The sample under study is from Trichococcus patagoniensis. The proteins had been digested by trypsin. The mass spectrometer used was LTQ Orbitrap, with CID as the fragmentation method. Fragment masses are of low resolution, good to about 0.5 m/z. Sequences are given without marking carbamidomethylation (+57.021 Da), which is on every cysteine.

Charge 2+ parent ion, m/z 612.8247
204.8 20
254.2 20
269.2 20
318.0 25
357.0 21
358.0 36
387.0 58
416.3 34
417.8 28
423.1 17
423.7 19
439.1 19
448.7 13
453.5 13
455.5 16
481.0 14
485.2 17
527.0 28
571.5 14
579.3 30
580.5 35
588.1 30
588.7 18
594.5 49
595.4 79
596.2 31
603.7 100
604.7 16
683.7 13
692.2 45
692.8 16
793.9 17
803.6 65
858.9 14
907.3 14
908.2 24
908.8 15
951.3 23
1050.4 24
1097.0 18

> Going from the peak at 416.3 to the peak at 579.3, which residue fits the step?
That is a gap of 163.0, so it matches tyrosine (Y) (residue mass 163.1).

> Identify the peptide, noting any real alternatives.
1) M[Oxidation]GLSQLYQLR [0.99]

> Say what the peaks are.
precursor-H2O^2 603.7, b4-H2O 387.0, y5 692.2, y3 416.3, y4 579.3, b3 318.0, b9 1050.4, b2 204.8, y7 907.3

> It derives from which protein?
Transcription-repair-coupling factor (mfd, A0A2T5IPB0), residues 912 to 921.

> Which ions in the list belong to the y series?
y3, y4, y5 and y7.

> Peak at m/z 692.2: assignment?
m/z: 692.2 | Ion: y5 | Description: the last 5 residues (LYQLR), charge 1+